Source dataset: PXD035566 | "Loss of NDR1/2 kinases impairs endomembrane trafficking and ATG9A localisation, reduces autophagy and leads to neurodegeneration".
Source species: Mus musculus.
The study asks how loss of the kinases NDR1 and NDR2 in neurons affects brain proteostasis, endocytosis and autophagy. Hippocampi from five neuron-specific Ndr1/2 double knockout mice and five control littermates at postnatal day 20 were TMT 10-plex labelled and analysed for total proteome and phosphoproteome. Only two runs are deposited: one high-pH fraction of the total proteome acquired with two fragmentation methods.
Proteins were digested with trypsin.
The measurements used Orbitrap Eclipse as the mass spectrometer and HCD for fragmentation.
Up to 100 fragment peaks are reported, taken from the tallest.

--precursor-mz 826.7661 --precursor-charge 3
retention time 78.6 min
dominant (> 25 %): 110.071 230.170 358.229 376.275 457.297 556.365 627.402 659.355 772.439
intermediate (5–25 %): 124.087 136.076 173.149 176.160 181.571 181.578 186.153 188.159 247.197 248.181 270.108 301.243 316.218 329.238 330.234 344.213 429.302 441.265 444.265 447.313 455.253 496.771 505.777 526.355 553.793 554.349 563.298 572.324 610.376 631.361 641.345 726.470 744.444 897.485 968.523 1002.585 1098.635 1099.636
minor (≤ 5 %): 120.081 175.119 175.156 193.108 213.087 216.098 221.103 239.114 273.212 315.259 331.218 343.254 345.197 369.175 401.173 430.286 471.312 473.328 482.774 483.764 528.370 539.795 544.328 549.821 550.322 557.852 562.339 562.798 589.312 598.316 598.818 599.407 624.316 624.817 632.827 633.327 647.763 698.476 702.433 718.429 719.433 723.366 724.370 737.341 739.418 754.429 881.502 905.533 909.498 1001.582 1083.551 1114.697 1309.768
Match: (tmt)-VDQSLHTNASLDAASEYAK(tmt) (confidence 99%)
Modifications: a TMT 6/10/11-plex tag on the N-terminus and a TMT 6/10/11-plex tag on K19 | Theoretical neutral mass: 2477.2804 Da | Error: -1.6 ppm | Backbone bonds with an ion: 17 of 18 | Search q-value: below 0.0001 | Source protein: Neurolysin, mitochondrial (Nln, Q91YP2) | Location: 584-602 | Observed mass: 2477.276 Da
Labelled peaks: H immonium (110.07), Y immonium (136.08), intact tag (230.17), a1+ (301.24), b1+ (329.24), y1+ (376.28), y2-H2O+ (429.30), y2-NH3+ (430.29), b2+ (444.27), y2+ (447.31), b6++ (455.25), b7-H2O++ (496.77), b7++ (505.78), a3+ (544.33), b8-H2O++ (553.79), b8++ (562.80), b8++ isotope (563.30), b3+ (572.32), b9-H2O++ (589.31), b9++ (598.32), y9++ (598.82), y3+ (610.38), a4+ (631.36), b10-H2O++ (632.83), b10-H2O++ isotope (633.33), b4-H2O+ (641.35), b4+ (659.36), y4+ (739.42), a5+ (744.44), b5-H2O+ (754.43), b5+ (772.44), a6+ (881.50), y6+ (897.49), b6+ (909.50), y7+ (968.52), y8+ (1083.55)
Probable co-eluting peptide: (tmt)-NPLPPSVGVADK(tmt) (2+), giving b2+ (441.27), b3+ (554.35), y3+ (562.34), y5+ (718.43), y8+ (1001.58), y9+ (1098.64)